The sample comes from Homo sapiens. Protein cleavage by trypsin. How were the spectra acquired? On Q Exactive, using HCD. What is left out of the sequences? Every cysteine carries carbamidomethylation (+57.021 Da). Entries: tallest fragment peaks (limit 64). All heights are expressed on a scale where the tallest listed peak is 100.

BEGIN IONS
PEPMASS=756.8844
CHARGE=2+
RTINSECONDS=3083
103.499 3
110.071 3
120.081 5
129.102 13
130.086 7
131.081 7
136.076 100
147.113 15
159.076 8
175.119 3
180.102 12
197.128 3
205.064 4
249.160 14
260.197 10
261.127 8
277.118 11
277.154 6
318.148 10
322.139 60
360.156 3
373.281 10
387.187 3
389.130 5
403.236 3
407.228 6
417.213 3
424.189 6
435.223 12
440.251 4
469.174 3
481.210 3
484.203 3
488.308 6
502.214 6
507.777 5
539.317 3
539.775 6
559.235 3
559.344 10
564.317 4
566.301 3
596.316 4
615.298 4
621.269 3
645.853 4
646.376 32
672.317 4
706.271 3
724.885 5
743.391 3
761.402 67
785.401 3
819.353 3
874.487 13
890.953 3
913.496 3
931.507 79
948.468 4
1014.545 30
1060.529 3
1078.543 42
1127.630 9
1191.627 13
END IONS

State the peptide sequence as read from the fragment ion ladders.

With a charge of 2+, the precursor at m/z 756.8844 amounts to 1511.754 Da as a neutral molecule.

From a start of water plus a proton (19.018), the y ions read from the C-terminal end:
y1 147.113: +128.095 = K
y2 260.197: +113.084 = L/I
y3 373.281: +113.084 = L/I
y4 488.308: +115.027 = D
y5 559.344: +71.036 = A
y6 646.376: +87.032 = S
y7 761.402: +115.026 = a gap consistent with D
y8 874.487: +113.085 = L/I
y9 931.507: +57.020 = G
y10 1078.543: +147.036 = M(+15.99)
y11 1191.627: +113.084 = L/I
What remains between the final y ion and the whole peptide (MH+)? 321.13 = a gap, not read here

b fragments, read from the N-terminus, starting with one proton (1.007):
b2 159.076: +158.069 = a gap, perhaps A + S, or G + T
b3 322.139: +163.063 = Y
b4 435.223: +113.084 = L/I

Combined: <gap 158.069>YLM(+15.99)GL<gap 115.026>SADLLK. These steps give only the mass of each gap. Each L may be isoleucine.

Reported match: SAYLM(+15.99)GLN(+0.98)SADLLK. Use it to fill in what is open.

158.069 Da is SA, whose residues add up to 158.069.
115.026 Da is N(+0.98), whose residues add up to 115.027.
Total: 1511.754 Da calculated, 1511.754 Da from the precursor.

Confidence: 99%
Labelled peaks: 147.113 y1 | 260.197 y2 | 373.281 y3 | 488.308 y4 | 559.344 y5 | 646.376 y6 | 761.402 y7 | 874.487 y8 | 931.507 y9 | 1078.543 y10 | 539.775 y10++ | 1191.627 y11 | 596.316 y11++ | 159.076 b2 | 322.139 b3 | 435.223 b4 | 129.102 y1-H2O | 130.086 y1-NH3 | 743.391 y7-H2O | 913.496 y9-H2O | 1014.545 y10-CH4SO | 1060.529 y10-H2O | 507.777 y10-CH4SO++ | 1127.630 y11-CH4SO | 564.317 y11-CH4SO++ | 417.213 b4-H2O | 621.269 b6-H2O | 131.081 a2 | 407.228 a4 | 724.885 p-CH4SO++ | 205.064 int. M(+15.99)G | 249.160 int. YL-CO | 261.127 int. LM(+15.99) | 277.154 int. YL | 318.148 int. LM(+15.99)G | 387.187 int. LN(+0.98)SA | 389.130 int. N(+0.98)SAD | 424.189 int. YLM(+15.99) | 481.210 int. YLM(+15.99)G | 136.076 Imm-Y